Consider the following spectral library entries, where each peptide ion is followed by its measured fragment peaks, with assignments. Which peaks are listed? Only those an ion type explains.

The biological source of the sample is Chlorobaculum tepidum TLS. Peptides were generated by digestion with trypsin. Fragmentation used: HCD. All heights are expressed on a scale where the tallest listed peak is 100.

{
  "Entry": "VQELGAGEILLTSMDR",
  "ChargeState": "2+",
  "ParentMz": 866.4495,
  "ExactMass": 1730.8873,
  "peakList": {"199.180": [38, "IL-CO internal"], "211.107": [23, "b2-NH3+"], "227.175": [14, "IL internal"], "228.134": [61, "b2+"], "258.108": [20, "QE internal"], "329.183": [10, "a3+"], "357.178": [22, "b3+"], "371.193": [12, "QEL internal"], "428.214": [12, "QELG internal"], "508.218": [15, "y4+"], "609.267": [21, "y5+"], "722.349": [22, "y6+"], "835.435": [27, "y7+"], "948.518": [30, "y8+"], "1134.581": [72, "y10+"], "1205.615": [23, "y11+"], "1262.640": [100, "y12+"], "1375.723": [35, "y13+"], "1504.767": [51, "y14+"]}
}
Confidence: confident, 99%